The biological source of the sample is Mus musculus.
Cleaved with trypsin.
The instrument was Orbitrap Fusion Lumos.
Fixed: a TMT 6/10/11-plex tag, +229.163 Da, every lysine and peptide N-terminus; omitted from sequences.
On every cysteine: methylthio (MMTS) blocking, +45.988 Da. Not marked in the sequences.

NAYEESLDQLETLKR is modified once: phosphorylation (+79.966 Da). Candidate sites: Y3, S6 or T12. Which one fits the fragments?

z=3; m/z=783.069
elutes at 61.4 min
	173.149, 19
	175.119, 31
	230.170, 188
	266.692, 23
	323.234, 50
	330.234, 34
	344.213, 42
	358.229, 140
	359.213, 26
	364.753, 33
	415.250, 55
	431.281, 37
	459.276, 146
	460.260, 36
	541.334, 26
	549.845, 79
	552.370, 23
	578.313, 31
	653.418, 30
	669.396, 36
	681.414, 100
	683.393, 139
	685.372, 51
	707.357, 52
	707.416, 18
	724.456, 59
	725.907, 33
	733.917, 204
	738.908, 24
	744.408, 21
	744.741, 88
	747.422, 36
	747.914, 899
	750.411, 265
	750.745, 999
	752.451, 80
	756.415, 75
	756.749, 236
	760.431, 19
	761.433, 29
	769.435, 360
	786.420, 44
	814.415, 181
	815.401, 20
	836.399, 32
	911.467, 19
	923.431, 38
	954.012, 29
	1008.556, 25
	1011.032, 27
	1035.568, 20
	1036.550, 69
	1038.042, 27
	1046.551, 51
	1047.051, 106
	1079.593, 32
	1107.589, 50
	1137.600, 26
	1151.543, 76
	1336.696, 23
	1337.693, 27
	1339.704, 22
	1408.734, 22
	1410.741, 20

The position is T12, as in NAYEESLDQLET[Phospho]LKR. Putting the modification on T12 matches b6 at 923.431 and b8 at 1151.543; putting it on S6 does not. The ions b4 at 707.357, b6 at 923.431 and b8 at 1151.543 fit T12 and not Y3.

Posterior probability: 99%
Assigned peaks: 750.411 is p-H3PO4^3, 230.170 is cleaved tag, 549.845 is y7-H3PO4^2, 1151.543 is b8, 415.250 is b2, 707.357 is b4, 323.234 is y3^2, 344.213 is b1, 923.431 is b6, 364.753 is y4-H3PO4^2, 836.399 is b5, 175.119 is y1, 578.313 is b3, 266.692 is y2^2, 707.416 is y10-H3PO4^2